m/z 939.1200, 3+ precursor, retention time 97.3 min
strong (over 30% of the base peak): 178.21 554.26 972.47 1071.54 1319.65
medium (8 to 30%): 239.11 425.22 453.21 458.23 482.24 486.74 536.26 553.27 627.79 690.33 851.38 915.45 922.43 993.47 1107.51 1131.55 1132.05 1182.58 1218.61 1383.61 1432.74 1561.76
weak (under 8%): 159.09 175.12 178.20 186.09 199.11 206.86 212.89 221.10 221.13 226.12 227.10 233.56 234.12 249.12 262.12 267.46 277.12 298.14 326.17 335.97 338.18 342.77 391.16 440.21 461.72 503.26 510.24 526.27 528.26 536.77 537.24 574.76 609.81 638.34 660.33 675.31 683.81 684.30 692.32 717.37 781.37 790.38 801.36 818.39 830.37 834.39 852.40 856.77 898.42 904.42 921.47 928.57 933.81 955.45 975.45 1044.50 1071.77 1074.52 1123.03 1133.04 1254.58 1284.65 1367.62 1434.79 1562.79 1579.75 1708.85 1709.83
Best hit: DTVHTPEAAANFELTFVGPQHAGSYR, confident, 99%
Molecular formula: C125H183N35O40 | Calculated mass: 2814.3362 Da | Share of listed intensity explained: 76% | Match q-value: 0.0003 | Neutral mass: 2814.338 Da | Cleavage: one end was not made by the enzyme | Residues the ladder does not order: D1-H4, P6-A9
Peak identities:
mz,ion
972.47,y9
1071.54,y10
554.26,b5
1319.65,y12
915.45,y8
1132.05,b21^2+
1218.61,y11
453.21,b4
486.74,y9^2+
1131.55,y21^2+
1107.51,b11
993.47,b10
1432.74,y13
1383.61,b13
482.24,y4
922.43,b9
553.27,y5
627.79,b12^2+
690.33,y6
458.23,y8^2+
239.11,int. HT
425.22,y3
1254.58,b12
692.32,b13^2+
298.14,b3-18
609.81,y11^2+
175.12,y1
684.30,b13-17^2+ isotope
683.81,b13-17^2+
660.33,y12^2+
249.12,int. TF
338.18,y2
898.42,y8-17
1708.85,y15
1579.75,b15-18
227.10,int. PE
955.45,y9-17
1123.03,b21-18^2+
262.12,int. NF
975.45,b10-18
790.38,b15-18^2+
277.12,int. FE
818.39,y7
461.72,b9^2+
440.21,int. PEAAA
1074.52,y20-17^2+
221.13,int. TF-28
904.42,b9-18
186.09,int. AN
226.12,int. PQ
801.36,y7-17
234.12,int. NF-28
221.10,int. HT-18
199.11,int. TP

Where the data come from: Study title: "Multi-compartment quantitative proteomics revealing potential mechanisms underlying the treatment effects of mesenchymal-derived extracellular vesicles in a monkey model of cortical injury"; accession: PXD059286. Species of origin: Macaca mulatta. Recorded for this sample: material: depleted plasma; health: cortical injury of primary motor cortex; time: 14 days after injury (before second infusion). The sample was digested using trypsin. Acquired on Orbitrap Fusion Lumos with HCD.